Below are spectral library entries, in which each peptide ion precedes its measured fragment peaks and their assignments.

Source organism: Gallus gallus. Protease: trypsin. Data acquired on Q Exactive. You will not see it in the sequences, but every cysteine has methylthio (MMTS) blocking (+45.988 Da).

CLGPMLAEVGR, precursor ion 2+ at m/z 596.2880
pic 104.05 / 17 immonium M
pic 110.07 / 10
pic 120.08 / 22
pic 122.01 / 7 a1
pic 127.09 / 24 internal-GP-CO
pic 129.10 / 10
pic 136.08 / 12
pic 147.11 / 7
pic 153.10 / 9
pic 155.08 / 38 internal-GP
pic 159.10 / 9
pic 175.12 / 17 y1
pic 177.10 / 5
pic 187.10 / 33
pic 201.11 / 28
pic 205.10 / 6
pic 215.13 / 6
pic 217.14 / 6
pic 229.10 / 19 internal-PM
pic 232.14 / 9 y2
pic 235.09 / 100 a2
pic 237.09 / 6
pic 242.15 / 6
pic 258.13 / 5
pic 263.09 / 18 b2
pic 268.14 / 7
pic 286.12 / 19 internal-GPM
pic 314.18 / 6 y3-NH3
pic 331.21 / 21 y3
pic 342.17 / 7
pic 371.21 / 7
pic 436.74 / 21 y8++
pic 460.25 / 25 y4
pic 531.29 / 94 y5
pic 644.37 / 85 y6
pic 745.40 / 5
pic 775.41 / 50 y7
pic 872.46 / 33 y8
pic 929.49 / 97 y9
pic 947.46 / 11
Match probability: 0.99

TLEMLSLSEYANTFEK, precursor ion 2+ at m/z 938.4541
pic 110.07 / 50
pic 120.08 / 24 immonium F
pic 129.10 / 17
pic 136.08 / 29 immonium Y
pic 147.11 / 15 y1
pic 175.12 / 24
pic 181.11 / 16
pic 187.14 / 59 a2
pic 199.17 / 29
pic 209.10 / 37
pic 215.14 / 62 b2
pic 227.17 / 65
pic 233.12 / 22
pic 235.12 / 15
pic 243.13 / 14 internal-LE
pic 261.10 / 25
pic 298.21 / 57
pic 344.18 / 64 b3
pic 475.22 / 15 b4
pic 503.29 / 13
pic 524.27 / 13 y4
pic 629.28 / 17
pic 638.31 / 18 y5
pic 709.35 / 18 y6
pic 725.26 / 32
pic 806.41 / 14
pic 872.41 / 18 y7
pic 1001.45 / 15 y8
pic 1032.56 / 15
pic 1088.49 / 46 y9
pic 1092.04 / 14
pic 1131.64 / 28
pic 1189.39 / 21
pic 1201.57 / 22 y10
pic 1230.71 / 14
pic 1288.60 / 55 y11
pic 1352.45 / 17
pic 1401.69 / 22 y12
pic 1449.51 / 100
pic 1464.82 / 34
Match probability: 0.99

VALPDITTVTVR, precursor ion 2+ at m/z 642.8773
pic 101.07 / 8
pic 104.05 / 7
pic 110.07 / 17
pic 120.08 / 32
pic 129.10 / 23
pic 136.07 / 28
pic 143.12 / 17 a2
pic 147.11 / 10
pic 153.10 / 19 b2-H2O
pic 157.13 / 9
pic 159.09 / 9
pic 169.12 / 5
pic 171.12 / 57 b2
pic 175.12 / 20
pic 183.14 / 8
pic 185.14 / 31
pic 187.09 / 7
pic 201.11 / 37
pic 213.10 / 40
pic 217.14 / 6
pic 229.10 / 17
pic 235.12 / 7
pic 239.17 / 6
pic 249.15 / 8
pic 284.20 / 10 b3
pic 300.16 / 6
pic 326.17 / 10 internal-LPD
pic 360.16 / 7
pic 422.25 / 23
pic 431.20 / 6
pic 501.29 / 33 y9++
pic 575.36 / 15 y5
pic 578.30 / 6
pic 676.40 / 38 y6
pic 758.38 / 7
pic 789.48 / 30 y7
pic 843.49 / 48
pic 904.51 / 26 y8
pic 1001.56 / 100 y9
pic 1071.57 / 7
Match probability: 0.99

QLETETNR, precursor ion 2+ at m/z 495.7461
pic 102.06 / 40 immonium E
pic 110.07 / 30
pic 112.09 / 11 immonium R-NH3
pic 127.09 / 9
pic 129.09 / 35
pic 130.08 / 12
pic 136.08 / 11
pic 147.11 / 13
pic 159.11 / 12
pic 173.13 / 12
pic 175.12 / 44 y1
pic 187.12 / 12
pic 196.14 / 48
pic 197.13 / 65
pic 214.15 / 35 a2
pic 224.14 / 27 b2-H2O
pic 225.12 / 19 b2-NH3
pic 231.10 / 9 internal-ET
pic 289.16 / 11 y2
pic 382.57 / 13
pic 385.25 / 12
pic 390.21 / 43 y3
pic 394.19 / 34
pic 396.79 / 48
pic 402.61 / 35
pic 423.58 / 20
pic 429.25 / 62
pic 435.26 / 33
pic 461.90 / 17
pic 477.73 / 12
pic 486.74 / 100 parent-H2O++
pic 501.24 / 9 y4-H2O
pic 519.25 / 35 y4
pic 560.28 / 12
pic 620.30 / 67 y5
pic 690.33 / 15
pic 731.33 / 26 y6-H2O
pic 749.34 / 86 y6
pic 787.38 / 19
pic 862.43 / 14 y7
Match probability: 0.99